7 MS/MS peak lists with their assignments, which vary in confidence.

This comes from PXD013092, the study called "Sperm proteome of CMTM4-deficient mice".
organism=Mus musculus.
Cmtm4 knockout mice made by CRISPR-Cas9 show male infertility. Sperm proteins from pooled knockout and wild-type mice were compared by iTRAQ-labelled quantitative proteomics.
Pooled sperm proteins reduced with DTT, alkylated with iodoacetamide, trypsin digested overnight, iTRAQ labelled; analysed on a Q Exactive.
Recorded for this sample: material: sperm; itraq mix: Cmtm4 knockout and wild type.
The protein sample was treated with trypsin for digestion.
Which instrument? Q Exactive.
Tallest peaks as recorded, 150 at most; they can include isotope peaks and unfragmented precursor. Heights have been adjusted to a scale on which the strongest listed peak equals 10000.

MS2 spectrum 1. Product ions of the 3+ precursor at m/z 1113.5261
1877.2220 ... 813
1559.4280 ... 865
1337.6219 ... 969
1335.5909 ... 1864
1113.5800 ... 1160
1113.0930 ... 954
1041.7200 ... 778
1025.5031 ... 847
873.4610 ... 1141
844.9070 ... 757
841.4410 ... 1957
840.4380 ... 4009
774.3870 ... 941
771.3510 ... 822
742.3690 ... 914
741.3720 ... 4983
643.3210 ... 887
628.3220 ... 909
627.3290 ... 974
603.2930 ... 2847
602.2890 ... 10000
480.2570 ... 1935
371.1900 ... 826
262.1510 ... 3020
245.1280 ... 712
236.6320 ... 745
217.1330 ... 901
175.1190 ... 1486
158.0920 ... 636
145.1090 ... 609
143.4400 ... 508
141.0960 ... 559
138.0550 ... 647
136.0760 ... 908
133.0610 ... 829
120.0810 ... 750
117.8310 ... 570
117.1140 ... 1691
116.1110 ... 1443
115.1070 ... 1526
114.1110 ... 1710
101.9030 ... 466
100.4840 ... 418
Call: unknown

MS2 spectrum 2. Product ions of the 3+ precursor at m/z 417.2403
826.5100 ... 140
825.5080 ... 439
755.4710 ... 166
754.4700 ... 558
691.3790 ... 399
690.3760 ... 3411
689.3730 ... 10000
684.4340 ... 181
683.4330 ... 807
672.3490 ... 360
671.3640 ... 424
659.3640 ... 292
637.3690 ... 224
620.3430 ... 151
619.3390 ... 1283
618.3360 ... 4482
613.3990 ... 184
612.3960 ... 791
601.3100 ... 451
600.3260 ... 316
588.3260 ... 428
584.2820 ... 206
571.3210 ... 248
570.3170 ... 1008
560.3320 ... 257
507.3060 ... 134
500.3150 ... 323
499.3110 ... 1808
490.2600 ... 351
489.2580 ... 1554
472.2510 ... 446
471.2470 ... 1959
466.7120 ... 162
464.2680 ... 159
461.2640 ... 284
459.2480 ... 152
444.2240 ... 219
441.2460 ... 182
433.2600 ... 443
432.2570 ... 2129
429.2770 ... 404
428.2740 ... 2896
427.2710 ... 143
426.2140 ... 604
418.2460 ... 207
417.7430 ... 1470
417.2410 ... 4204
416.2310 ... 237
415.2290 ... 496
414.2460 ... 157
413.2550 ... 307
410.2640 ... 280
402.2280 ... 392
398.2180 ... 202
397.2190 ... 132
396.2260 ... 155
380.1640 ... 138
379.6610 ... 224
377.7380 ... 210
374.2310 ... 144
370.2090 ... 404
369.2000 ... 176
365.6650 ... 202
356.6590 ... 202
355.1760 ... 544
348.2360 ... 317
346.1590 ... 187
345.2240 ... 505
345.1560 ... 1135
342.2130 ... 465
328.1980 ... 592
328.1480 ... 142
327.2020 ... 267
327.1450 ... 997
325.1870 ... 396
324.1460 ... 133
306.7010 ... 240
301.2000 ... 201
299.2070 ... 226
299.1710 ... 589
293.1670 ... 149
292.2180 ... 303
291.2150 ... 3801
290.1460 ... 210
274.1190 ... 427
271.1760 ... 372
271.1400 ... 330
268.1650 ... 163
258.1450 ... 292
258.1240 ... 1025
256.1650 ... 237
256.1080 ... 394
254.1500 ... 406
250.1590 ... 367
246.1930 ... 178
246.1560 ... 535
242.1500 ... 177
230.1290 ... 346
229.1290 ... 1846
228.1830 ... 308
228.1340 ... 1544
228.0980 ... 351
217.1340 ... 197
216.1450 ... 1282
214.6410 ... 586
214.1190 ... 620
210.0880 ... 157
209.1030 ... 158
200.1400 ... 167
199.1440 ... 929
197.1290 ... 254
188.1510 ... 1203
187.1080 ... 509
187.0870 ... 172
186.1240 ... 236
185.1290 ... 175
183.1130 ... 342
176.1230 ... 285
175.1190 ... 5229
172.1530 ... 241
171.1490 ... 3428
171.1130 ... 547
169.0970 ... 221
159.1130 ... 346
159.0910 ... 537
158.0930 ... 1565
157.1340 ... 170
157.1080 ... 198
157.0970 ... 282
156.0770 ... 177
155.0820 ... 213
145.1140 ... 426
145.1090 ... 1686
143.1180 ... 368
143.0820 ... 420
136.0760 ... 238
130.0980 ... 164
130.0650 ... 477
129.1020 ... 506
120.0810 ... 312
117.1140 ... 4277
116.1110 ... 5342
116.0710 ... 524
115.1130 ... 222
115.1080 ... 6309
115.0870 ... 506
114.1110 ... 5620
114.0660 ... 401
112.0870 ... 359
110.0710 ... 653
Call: no confident match

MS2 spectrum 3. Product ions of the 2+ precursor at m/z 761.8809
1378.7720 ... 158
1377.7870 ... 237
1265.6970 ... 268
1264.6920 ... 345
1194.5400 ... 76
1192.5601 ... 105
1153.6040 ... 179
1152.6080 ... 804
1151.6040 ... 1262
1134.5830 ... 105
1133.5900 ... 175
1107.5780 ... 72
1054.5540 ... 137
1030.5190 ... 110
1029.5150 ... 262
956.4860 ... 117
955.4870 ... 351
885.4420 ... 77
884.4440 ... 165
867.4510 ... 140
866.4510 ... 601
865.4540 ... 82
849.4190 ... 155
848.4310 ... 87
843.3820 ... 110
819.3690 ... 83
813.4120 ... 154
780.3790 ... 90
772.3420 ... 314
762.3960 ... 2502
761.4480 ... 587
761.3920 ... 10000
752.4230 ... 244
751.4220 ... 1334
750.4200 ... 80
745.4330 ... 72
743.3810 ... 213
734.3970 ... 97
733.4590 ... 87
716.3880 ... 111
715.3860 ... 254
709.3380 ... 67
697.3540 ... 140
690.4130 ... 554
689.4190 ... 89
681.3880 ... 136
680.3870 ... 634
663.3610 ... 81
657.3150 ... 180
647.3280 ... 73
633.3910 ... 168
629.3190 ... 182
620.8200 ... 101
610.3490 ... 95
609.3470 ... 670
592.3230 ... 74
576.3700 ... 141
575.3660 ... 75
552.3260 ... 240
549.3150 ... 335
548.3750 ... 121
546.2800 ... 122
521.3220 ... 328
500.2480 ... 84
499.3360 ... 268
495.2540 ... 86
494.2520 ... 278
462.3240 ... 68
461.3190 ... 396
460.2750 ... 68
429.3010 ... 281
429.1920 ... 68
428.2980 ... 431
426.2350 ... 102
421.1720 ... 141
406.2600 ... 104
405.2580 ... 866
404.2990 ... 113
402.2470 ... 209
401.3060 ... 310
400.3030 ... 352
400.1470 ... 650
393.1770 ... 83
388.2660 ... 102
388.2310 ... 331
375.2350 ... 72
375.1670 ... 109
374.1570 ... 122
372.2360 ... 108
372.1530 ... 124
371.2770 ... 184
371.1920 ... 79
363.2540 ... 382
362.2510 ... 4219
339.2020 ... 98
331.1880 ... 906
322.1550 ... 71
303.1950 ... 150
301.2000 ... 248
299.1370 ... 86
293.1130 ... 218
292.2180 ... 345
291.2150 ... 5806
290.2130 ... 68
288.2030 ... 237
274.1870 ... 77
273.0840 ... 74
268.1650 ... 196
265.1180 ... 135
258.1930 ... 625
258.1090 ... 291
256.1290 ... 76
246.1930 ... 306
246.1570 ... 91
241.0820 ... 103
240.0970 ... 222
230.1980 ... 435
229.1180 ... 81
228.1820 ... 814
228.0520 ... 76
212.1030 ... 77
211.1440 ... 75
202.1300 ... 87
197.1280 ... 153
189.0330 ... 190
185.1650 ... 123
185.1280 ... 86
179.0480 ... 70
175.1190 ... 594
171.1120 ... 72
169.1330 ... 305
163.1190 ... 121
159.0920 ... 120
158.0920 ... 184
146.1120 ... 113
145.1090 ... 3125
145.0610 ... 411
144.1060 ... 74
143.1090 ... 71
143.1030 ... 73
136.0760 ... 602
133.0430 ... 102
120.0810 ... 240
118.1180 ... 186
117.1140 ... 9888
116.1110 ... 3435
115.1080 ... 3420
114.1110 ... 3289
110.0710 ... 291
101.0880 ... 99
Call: no peptide assigned

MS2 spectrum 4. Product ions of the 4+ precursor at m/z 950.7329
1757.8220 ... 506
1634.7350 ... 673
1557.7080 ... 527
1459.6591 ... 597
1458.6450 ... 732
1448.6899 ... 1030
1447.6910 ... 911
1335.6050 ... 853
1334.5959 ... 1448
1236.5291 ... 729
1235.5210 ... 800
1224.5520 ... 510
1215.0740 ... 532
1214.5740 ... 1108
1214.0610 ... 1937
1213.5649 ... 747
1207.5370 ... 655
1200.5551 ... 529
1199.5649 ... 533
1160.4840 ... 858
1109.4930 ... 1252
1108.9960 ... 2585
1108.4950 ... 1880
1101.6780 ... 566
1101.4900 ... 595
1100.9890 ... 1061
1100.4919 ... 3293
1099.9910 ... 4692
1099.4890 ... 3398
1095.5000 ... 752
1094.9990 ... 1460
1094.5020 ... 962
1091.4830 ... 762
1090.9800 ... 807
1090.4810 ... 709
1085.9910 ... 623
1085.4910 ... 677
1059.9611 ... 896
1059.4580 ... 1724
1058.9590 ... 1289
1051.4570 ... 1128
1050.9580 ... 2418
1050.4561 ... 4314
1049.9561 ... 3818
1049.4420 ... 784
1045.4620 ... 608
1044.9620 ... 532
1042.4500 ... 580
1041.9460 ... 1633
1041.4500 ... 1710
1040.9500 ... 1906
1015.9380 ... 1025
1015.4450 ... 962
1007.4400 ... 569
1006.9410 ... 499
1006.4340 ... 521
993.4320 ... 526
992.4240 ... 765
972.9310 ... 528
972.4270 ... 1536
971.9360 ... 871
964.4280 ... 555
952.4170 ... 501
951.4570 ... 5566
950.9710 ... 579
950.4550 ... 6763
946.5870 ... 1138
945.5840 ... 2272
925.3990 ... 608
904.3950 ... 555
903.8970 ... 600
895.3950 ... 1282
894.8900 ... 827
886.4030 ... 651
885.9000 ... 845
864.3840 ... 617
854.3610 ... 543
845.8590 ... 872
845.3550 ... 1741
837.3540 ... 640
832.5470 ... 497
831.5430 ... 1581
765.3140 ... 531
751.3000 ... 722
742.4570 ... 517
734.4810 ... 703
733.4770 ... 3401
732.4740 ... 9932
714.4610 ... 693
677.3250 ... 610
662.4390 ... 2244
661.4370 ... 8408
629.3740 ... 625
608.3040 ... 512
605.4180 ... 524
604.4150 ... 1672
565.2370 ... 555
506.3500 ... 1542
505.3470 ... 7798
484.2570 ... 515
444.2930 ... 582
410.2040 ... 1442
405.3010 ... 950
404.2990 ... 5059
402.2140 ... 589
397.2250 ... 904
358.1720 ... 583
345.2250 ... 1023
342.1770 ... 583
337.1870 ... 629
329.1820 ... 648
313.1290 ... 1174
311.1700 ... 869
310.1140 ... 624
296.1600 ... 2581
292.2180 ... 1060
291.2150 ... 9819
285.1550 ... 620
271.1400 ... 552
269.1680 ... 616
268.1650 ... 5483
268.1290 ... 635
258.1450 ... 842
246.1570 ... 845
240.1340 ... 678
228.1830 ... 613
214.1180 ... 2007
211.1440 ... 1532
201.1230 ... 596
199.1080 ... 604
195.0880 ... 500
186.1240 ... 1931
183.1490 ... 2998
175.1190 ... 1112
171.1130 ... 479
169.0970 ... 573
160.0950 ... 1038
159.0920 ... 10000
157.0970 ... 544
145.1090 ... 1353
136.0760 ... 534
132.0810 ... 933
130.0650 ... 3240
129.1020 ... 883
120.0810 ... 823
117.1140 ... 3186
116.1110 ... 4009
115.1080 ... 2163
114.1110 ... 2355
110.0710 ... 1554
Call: unassigned

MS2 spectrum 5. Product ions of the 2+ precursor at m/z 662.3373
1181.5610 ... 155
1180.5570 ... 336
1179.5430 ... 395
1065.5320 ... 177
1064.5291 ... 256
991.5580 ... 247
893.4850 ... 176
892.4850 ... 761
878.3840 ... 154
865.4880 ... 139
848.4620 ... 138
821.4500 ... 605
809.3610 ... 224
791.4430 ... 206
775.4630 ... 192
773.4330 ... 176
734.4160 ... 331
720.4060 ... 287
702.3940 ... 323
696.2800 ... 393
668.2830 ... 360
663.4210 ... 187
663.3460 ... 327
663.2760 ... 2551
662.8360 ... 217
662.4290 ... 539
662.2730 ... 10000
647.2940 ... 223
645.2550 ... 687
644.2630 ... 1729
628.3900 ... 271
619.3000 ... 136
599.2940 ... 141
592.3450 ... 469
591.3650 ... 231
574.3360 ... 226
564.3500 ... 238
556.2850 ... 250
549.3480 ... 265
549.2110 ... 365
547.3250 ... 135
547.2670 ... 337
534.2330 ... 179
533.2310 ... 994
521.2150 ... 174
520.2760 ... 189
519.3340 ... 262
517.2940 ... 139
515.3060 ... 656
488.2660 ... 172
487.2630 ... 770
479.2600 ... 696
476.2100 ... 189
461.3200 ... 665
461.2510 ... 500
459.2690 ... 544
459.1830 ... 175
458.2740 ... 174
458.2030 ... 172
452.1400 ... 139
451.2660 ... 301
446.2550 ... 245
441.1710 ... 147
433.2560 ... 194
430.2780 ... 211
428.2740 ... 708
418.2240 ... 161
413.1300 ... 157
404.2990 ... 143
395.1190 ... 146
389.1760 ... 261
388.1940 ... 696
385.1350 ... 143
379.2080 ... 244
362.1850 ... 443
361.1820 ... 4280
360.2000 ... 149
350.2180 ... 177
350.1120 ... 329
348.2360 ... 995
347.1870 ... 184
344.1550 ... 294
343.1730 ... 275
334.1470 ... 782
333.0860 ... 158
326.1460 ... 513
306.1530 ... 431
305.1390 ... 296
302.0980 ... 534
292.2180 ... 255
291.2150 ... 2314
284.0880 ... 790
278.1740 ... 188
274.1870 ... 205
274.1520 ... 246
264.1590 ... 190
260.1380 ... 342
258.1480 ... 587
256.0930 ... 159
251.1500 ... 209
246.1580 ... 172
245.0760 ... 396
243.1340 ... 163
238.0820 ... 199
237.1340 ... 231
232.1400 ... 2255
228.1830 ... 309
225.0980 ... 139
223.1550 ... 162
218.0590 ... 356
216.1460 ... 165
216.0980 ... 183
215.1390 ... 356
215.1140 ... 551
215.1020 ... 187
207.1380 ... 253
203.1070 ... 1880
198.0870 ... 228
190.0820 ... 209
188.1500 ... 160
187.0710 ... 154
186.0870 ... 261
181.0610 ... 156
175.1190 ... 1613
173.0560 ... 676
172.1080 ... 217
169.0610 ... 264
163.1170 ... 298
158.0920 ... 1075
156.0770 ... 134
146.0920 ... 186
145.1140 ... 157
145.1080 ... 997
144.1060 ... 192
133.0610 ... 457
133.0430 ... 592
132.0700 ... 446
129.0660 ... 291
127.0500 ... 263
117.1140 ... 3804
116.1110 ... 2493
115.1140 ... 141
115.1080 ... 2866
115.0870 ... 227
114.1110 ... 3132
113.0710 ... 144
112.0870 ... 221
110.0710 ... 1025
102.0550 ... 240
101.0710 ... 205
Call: unassigned

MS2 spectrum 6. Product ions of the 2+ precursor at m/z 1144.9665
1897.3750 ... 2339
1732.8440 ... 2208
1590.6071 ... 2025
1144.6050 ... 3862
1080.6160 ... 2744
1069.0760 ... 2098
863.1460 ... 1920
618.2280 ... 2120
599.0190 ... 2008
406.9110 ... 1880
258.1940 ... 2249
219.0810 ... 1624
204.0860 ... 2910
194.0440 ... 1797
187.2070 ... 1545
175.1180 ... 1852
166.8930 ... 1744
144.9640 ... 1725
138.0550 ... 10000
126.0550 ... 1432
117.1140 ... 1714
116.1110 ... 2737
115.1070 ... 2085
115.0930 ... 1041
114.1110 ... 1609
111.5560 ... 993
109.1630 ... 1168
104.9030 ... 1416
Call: no confident match

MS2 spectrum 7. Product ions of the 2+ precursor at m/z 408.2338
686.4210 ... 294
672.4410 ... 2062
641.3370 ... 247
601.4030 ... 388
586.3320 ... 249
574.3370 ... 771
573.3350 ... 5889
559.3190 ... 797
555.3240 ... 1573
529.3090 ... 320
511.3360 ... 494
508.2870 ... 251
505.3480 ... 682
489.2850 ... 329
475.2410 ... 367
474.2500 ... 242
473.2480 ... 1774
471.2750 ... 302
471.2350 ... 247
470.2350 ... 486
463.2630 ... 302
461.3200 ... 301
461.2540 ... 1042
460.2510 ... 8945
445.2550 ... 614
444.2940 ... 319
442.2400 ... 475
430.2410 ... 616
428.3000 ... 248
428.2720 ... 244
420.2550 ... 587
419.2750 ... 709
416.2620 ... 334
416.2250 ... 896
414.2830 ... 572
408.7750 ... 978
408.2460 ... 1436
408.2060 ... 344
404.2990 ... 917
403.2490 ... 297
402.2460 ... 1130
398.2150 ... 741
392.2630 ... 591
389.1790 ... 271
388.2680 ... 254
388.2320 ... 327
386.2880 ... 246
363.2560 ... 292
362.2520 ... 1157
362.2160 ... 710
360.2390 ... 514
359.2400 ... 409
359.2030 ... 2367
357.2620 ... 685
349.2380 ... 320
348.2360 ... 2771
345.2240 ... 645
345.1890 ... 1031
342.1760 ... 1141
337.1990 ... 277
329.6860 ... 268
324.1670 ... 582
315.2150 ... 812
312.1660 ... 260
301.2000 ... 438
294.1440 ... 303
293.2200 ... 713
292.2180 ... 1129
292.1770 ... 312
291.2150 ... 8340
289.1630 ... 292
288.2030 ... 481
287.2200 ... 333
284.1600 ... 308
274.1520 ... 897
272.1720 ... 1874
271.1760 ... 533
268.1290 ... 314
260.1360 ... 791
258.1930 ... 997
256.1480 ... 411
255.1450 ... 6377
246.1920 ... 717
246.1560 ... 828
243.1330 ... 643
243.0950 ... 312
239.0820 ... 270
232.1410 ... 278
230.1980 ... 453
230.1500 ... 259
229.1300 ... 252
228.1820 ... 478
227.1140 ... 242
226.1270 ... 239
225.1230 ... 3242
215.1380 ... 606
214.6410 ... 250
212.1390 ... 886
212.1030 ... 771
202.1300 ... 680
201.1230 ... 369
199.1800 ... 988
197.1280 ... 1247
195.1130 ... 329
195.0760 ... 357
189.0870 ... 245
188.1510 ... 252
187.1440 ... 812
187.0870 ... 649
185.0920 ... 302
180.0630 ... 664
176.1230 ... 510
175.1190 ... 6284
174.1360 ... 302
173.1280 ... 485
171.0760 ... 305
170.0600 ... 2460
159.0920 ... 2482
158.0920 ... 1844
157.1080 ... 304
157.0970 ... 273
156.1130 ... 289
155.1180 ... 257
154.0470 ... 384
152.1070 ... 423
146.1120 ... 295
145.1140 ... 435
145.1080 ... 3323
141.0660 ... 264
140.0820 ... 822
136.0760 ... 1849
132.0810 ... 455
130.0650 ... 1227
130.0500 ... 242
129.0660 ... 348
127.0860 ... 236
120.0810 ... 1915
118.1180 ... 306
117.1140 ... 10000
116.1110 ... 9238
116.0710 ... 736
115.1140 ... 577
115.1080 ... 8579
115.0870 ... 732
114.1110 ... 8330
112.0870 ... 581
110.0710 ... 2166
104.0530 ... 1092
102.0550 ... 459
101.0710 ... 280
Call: [Acetyl]-SILTSPR (0.95)
Fragment matches:
a1	102.06
immonium R-NH3	112.09
reporter ion	114.11
reporter ion	115.11
reporter ion	115.11
reporter ion	116.11
reporter ion	117.11
reporter ion 13C	118.12
b1	130.05
y1-H2O	157.11
y1-NH3	158.09
y1	175.12
y1 13C	176.12
a2	215.14
b2-H2O	225.12
b2-H2O 13C	226.13
b2	243.13
y2-NH3	255.15
y2-NH3 13C	256.15
y2	272.17
y3-NH3	342.18
y3	359.20
y4-H2O	442.24
y4	460.25
y4 13C	461.25
y5-H2O	555.32
y5	573.34
y5 13C	574.34
y6	686.42